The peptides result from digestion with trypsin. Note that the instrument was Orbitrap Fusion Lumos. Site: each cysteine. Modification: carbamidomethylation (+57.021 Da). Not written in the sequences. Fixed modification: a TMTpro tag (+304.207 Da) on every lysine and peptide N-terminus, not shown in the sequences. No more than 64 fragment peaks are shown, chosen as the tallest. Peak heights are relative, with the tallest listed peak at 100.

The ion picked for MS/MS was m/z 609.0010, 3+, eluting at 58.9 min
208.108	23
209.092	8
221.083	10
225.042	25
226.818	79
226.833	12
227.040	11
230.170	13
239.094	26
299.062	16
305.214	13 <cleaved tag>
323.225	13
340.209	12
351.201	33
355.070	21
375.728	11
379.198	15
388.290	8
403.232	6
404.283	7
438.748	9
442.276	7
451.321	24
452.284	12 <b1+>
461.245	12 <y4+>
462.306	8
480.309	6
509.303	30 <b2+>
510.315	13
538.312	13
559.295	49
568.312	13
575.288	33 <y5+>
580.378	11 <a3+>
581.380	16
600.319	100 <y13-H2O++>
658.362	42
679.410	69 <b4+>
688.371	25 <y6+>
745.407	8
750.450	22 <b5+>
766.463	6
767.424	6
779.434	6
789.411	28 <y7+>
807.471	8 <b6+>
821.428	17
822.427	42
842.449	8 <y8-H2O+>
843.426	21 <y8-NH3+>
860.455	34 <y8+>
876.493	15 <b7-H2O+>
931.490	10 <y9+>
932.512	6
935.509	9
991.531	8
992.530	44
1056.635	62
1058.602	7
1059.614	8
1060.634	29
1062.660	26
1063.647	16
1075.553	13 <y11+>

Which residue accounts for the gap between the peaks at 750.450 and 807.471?
Gap 57.021: glycine (G), residue mass 57.021.

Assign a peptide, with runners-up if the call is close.
FGVAAGSAATLNQGTR
Match confidence: 99%
Other possibilities: none close